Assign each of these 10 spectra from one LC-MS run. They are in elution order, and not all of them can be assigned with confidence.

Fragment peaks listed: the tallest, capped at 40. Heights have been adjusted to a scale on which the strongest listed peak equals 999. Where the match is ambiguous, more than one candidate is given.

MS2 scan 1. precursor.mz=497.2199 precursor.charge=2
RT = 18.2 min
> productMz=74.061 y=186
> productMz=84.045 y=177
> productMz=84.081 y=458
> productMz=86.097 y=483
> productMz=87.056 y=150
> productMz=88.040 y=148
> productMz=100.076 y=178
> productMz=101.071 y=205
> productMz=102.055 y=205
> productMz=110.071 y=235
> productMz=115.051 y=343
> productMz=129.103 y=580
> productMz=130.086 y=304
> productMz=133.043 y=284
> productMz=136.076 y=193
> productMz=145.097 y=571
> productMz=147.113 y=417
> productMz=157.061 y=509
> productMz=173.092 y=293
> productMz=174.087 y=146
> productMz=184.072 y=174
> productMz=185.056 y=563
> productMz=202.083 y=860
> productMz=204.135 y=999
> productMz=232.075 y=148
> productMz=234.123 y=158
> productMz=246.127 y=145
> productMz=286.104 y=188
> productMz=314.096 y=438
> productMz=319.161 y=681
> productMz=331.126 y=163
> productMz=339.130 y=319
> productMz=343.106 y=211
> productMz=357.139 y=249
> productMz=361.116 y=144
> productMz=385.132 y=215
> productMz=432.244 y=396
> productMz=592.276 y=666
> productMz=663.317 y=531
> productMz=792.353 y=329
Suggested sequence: SNEAC(cam)LDGK (prob. 0.99)
Calculated mass: 992.4233 Da
Bond coverage: 7 of 8
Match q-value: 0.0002
Organism: Caenorhabditis elegans
Order taken from the database: S1-N2
Identified fragments: [(84.045, "imm. E-H2O"), (84.081, "imm. K-NH3"), (86.097, "imm. L/I"), (87.056, "imm. N"), (88.040, "imm. D"), (102.055, "imm. E"), (129.103, "y1-H2O"), (130.086, "y1-NH3"), (133.043, "imm. C(cam)"), (147.113, "y1"), (174.087, "a2"), (184.072, "b2-H2O"), (185.056, "b2-NH3"), (202.083, "b2"), (204.135, "y2"), (232.075, "int(AC(cam))"), (314.096, "b3-NH3"), (319.161, "y3"), (331.126, "b3"), (343.106, "int(EAC(cam)-H2O)"), (361.116, "int(EAC(cam))"), (385.132, "b4-NH3"), (432.244, "y4"), (592.276, "y5"), (663.317, "y6"), (792.353, "y7")]

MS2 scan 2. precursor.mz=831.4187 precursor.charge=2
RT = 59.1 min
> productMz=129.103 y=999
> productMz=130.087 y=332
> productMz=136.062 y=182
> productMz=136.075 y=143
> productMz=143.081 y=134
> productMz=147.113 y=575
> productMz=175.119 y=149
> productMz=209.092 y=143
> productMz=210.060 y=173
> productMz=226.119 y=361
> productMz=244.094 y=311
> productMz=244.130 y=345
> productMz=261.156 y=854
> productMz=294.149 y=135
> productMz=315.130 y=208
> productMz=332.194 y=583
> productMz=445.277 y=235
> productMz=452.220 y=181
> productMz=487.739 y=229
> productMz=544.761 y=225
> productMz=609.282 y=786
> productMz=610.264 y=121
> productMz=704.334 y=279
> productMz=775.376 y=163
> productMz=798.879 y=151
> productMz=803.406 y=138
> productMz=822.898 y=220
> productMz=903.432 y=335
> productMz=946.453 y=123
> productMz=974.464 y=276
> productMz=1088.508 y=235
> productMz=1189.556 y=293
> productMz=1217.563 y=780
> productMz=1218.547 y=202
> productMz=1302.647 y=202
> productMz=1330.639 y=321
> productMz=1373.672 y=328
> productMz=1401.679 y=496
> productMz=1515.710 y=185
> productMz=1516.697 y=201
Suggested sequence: AAERFEAQANELANK (prob. 0.99)
Calculated mass: 1660.8169 Da
Bond coverage: 10 of 14
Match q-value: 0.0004
Organism: Caenorhabditis elegans
Order taken from the database: E3-E6
Identified fragments: [(129.103, "y1-H2O"), (130.087, "y1-NH3"), (143.081, "b2"), (147.113, "y1"), (244.094, "int(NE)"), (244.130, "a3"), (261.156, "y2"), (315.130, "int(ANE)"), (332.194, "y3"), (445.277, "y4"), (452.220, "b8^2+"), (487.739, "b9^2+"), (544.761, "b10^2+"), (609.282, "b11^2+"), (704.334, "b6"), (775.376, "b7"), (822.898, "parent-NH3^2+"), (903.432, "b8"), (974.464, "b9"), (1088.508, "b10"), (1189.556, "a11"), (1217.563, "b11"), (1302.647, "a12"), (1330.639, "b12"), (1373.672, "y12-NH3"), (1401.679, "b13"), (1515.710, "b14")]

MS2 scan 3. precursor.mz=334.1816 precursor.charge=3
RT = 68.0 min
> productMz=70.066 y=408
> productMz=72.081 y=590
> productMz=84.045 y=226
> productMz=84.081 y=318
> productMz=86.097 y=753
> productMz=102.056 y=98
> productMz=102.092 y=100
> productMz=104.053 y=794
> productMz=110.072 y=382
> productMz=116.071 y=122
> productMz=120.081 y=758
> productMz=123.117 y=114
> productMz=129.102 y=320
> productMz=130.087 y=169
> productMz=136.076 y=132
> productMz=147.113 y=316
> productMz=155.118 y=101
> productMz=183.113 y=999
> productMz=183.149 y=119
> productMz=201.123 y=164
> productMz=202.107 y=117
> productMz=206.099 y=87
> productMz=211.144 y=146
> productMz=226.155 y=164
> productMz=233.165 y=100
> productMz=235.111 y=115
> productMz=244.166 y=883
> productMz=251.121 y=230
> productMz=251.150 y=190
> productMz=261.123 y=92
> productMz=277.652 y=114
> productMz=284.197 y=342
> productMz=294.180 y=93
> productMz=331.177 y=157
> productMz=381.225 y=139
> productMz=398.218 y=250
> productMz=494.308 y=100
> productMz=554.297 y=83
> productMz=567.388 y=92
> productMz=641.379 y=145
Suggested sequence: EVMFLHPK (prob. 0.99)
Calculated mass: 999.5212 Da
Bond coverage: 5 of 7
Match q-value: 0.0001
Organism: Caenorhabditis elegans
Order taken from the database: E1-M3
Identified fragments: [(70.066, "imm. P"), (72.081, "imm. V"), (84.045, "imm. E-H2O"), (84.081, "imm. K-NH3"), (86.097, "imm. L/I"), (102.056, "a1"), (104.053, "imm. M"), (110.072, "imm. H"), (120.081, "imm. F"), (129.102, "y1-H2O"), (130.087, "y1-NH3"), (147.113, "y1"), (201.123, "a2"), (226.155, "y2-H2O"), (244.166, "y2"), (251.150, "int(LH)"), (381.225, "y3"), (398.218, "int(FLH)"), (494.308, "y4"), (641.379, "y5")]

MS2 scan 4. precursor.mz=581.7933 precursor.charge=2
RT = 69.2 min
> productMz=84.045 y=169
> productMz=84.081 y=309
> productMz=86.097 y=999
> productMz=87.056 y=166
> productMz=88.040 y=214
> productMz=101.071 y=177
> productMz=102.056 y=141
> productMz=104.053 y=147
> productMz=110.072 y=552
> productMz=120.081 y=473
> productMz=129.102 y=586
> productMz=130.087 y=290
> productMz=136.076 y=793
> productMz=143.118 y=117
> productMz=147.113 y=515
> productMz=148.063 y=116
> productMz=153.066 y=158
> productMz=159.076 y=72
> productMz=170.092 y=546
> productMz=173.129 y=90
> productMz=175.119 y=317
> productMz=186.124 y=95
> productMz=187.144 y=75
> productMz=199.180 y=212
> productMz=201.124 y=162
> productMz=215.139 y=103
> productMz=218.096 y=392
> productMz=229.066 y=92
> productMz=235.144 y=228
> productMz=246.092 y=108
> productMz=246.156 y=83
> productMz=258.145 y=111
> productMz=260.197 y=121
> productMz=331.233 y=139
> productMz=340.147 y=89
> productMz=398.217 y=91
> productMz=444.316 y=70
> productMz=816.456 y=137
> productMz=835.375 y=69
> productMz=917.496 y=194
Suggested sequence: NMTDQELAIK (prob. 0.99)
Calculated mass: 1161.5700 Da
Bond coverage: 6 of 9
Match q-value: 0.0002
Organism: Caenorhabditis elegans
Order taken from the database: N1-M2, D4-E6
Identified fragments: [(84.045, "imm. E-H2O"), (84.081, "imm. K-NH3"), (86.097, "imm. L/I"), (87.056, "a1"), (88.040, "imm. D"), (101.071, "imm. Q"), (102.056, "imm. E"), (104.053, "imm. M"), (129.102, "y1-H2O"), (130.087, "y1-NH3"), (147.113, "y1"), (218.096, "a2"), (229.066, "b2-NH3"), (246.092, "b2"), (260.197, "y2"), (331.233, "y3"), (444.316, "y4"), (816.456, "y7"), (917.496, "y8")]

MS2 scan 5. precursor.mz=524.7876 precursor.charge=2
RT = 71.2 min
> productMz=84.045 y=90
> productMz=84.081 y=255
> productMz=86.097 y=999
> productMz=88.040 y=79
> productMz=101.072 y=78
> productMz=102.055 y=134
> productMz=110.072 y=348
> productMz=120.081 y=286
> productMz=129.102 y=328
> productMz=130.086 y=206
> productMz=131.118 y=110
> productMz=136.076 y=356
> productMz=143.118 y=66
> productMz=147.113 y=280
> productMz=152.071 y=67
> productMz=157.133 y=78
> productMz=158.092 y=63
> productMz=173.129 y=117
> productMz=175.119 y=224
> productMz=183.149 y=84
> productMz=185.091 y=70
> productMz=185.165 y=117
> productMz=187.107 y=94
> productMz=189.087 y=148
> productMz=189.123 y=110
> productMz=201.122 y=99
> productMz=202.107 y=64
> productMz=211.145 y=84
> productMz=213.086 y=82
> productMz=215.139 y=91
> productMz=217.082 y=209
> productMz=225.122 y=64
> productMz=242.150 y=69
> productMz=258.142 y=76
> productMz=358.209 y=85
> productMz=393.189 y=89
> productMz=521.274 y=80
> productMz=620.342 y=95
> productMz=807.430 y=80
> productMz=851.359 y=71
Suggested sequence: SELVVYGGPK (prob. 0.99)
Calculated mass: 1047.5601 Da
Bond coverage: 5 of 9
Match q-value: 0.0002
Organism: Caenorhabditis elegans
Order taken from the database: S1-E2, L3-V4, G7-P9
Identified fragments: [(84.045, "imm. E-H2O"), (84.081, "imm. K-NH3"), (86.097, "imm. L/I"), (102.055, "imm. E"), (129.102, "y1-H2O"), (130.086, "y1-NH3"), (136.076, "imm. Y"), (147.113, "y1"), (189.087, "a2"), (217.082, "b2"), (358.209, "y4"), (521.274, "y5"), (620.342, "y6")]

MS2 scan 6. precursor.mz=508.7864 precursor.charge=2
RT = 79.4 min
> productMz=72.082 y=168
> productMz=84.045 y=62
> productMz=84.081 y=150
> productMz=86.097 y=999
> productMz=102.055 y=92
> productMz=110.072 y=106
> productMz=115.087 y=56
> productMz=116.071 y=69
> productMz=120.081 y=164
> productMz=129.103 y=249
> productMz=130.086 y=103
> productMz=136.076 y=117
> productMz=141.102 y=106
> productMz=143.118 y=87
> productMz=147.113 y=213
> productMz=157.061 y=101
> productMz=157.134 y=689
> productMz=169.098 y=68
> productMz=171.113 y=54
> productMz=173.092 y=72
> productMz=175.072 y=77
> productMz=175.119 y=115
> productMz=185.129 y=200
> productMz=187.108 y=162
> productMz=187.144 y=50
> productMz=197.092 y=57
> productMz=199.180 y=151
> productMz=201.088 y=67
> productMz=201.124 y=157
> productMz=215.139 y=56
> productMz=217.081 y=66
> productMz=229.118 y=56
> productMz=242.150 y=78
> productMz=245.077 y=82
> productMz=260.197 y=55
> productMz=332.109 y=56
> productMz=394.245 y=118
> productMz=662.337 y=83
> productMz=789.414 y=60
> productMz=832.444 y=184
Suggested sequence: ALGIDESAIK (prob. 0.99)
Calculated mass: 1015.5550 Da
Bond coverage: 5 of 9
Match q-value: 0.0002
Organism: Caenorhabditis elegans
Order taken from the database: A1-L2, D5-A8
Identified fragments: [(84.045, "imm. E-H2O"), (84.081, "imm. K-NH3"), (86.097, "imm. L/I"), (102.055, "imm. E"), (129.103, "y1-H2O"), (130.086, "y1-NH3"), (143.118, "int(LG-CO)"), (147.113, "y1"), (157.134, "a2"), (171.113, "int(LG)"), (185.129, "b2"), (201.124, "int(ID-CO)"), (217.081, "int(ES)"), (229.118, "int(ID)"), (242.150, "b3"), (245.077, "int(DE)"), (260.197, "y2"), (332.109, "int(DES)"), (662.337, "y6"), (832.444, "y8")]

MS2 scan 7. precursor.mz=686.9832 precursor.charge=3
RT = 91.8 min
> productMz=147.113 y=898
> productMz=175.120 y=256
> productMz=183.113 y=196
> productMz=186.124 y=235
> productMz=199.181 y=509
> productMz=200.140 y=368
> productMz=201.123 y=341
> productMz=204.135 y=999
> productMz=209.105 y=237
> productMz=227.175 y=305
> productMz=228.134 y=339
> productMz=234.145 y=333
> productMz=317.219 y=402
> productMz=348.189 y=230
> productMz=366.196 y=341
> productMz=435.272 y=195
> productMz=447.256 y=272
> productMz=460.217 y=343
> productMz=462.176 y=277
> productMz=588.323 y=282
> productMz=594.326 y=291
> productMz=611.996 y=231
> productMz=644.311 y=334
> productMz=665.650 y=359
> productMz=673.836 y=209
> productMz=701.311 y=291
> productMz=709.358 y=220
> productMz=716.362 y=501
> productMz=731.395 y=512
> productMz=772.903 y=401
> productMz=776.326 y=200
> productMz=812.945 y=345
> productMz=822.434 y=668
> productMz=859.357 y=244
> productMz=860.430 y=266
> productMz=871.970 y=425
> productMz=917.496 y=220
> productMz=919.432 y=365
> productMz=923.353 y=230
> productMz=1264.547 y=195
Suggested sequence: VM(ox)RDEEM(ox)YLEHFVNSK (prob. 0.99)
Calculated mass: 2057.9187 Da
Bond coverage: 9 of 15
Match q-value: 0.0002
Organism: Caenorhabditis elegans
Order taken from the database: V1-E6, Y8-L9
Identified fragments: [(147.113, "y1"), (183.113, "b2-CH4SO"), (234.145, "y2"), (348.189, "y3"), (366.196, "y6^2+"), (447.256, "y4"), (594.326, "y5"), (665.650, "parent-CH4SO^3+"), (776.326, "b6"), (859.357, "b7-CH4SO"), (860.430, "y7"), (923.353, "b7"), (1264.547, "b10-CH4SO")]

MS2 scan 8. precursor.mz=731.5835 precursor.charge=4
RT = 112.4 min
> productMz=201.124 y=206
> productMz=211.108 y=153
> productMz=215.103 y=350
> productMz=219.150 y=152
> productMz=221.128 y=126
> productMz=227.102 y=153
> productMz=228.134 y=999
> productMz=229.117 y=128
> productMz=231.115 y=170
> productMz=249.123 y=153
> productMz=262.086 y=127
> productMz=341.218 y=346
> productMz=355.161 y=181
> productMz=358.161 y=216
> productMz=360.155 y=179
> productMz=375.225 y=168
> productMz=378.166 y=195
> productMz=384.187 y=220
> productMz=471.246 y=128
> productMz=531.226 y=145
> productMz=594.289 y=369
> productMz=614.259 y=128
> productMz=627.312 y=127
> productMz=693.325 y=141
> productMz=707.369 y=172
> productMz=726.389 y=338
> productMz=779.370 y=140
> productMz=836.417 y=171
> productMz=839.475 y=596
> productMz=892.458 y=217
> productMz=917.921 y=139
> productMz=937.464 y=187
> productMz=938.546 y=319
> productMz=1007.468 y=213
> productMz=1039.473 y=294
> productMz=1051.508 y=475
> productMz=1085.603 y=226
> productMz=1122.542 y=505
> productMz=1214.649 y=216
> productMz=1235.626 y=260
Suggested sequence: VDPTANM(ox)TPEQLQFHYFNM(ox)HDLDK (prob. 0.60)
Identified fragments: [(215.103, "b2"), (375.225, "y3"), (627.312, "y5"), (693.325, "y16^3+"), (917.921, "y14-NH3^2+"), (1039.473, "y16^2+")]

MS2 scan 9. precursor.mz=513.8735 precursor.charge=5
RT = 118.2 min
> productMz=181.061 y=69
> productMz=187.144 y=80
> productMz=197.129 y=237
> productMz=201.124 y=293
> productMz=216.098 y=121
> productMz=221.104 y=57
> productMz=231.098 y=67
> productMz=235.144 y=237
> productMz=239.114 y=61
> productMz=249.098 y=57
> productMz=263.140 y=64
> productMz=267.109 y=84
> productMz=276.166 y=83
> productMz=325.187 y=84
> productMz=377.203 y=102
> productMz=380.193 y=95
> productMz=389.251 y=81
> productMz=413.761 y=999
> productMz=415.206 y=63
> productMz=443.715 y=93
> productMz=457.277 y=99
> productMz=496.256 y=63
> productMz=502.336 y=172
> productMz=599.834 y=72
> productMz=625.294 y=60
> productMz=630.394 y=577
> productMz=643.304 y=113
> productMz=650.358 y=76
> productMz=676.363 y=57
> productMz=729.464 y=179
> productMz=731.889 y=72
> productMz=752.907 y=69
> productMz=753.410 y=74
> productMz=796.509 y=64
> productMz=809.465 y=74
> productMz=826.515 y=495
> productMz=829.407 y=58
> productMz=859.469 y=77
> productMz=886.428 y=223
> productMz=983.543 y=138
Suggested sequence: SQLEHILLRPDTYIGSVEHTEK (prob. 0.60)
Identified fragments: [(216.098, "b2"), (377.203, "y3"), (415.206, "y7^2+"), (443.715, "y8^2+"), (496.256, "y4-H2O"), (625.294, "y5-H2O"), (643.304, "y5"), (829.407, "y7"), (886.428, "y8")]

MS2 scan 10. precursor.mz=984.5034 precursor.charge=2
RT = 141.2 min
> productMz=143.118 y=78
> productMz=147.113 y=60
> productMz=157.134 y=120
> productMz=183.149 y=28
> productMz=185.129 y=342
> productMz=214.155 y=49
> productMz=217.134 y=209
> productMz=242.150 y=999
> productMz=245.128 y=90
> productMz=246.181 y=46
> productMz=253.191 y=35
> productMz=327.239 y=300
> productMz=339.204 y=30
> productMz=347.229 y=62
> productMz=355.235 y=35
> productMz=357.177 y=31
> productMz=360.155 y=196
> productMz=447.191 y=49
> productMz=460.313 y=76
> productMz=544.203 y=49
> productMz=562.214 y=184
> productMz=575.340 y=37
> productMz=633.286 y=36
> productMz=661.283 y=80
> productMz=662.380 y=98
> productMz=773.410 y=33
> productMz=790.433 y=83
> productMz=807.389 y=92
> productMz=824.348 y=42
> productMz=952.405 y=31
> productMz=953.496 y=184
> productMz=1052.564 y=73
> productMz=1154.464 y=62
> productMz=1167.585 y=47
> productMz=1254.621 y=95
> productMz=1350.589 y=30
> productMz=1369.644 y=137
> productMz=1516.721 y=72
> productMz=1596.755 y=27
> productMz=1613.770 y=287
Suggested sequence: IAGLPFDSDVYQSDLTVK (prob. 0.99)
Calculated mass: 1966.9888 Da
Bond coverage: 15 of 17
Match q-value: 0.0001
Organism: Caenorhabditis elegans
Order taken from the database: I1-A2, Q12-S13
Identified fragments: [(147.113, "y1"), (157.134, "a2"), (185.129, "b2"), (214.155, "a3"), (217.134, "int(PF-CO)"), (242.150, "b3"), (245.128, "int(PF)"), (246.181, "y2"), (327.239, "a4"), (339.204, "int(AGLP)"), (347.229, "y3"), (355.235, "b4"), (360.155, "int(PFD)"), (460.313, "y4"), (562.214, "int(PFDSD)"), (575.340, "y5"), (661.283, "int(PFDSDV)"), (773.410, "y7-NH3"), (790.433, "y7"), (807.389, "y14^2+"), (953.496, "y8"), (1052.564, "y9"), (1167.585, "y10"), (1254.621, "y11"), (1369.644, "y12"), (1516.721, "y13"), (1596.755, "y14-NH3"), (1613.770, "y14")]

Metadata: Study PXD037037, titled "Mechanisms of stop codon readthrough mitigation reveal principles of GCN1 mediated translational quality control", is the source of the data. The study covers Caenorhabditis elegans and Homo sapiens. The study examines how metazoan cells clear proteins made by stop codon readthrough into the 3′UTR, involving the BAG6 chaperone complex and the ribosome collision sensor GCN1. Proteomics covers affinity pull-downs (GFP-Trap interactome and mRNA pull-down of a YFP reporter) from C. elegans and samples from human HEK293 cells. Proteins were digested with trypsin. For these measurements the instrument was Q Exactive HF and fragmentation was done by HCD.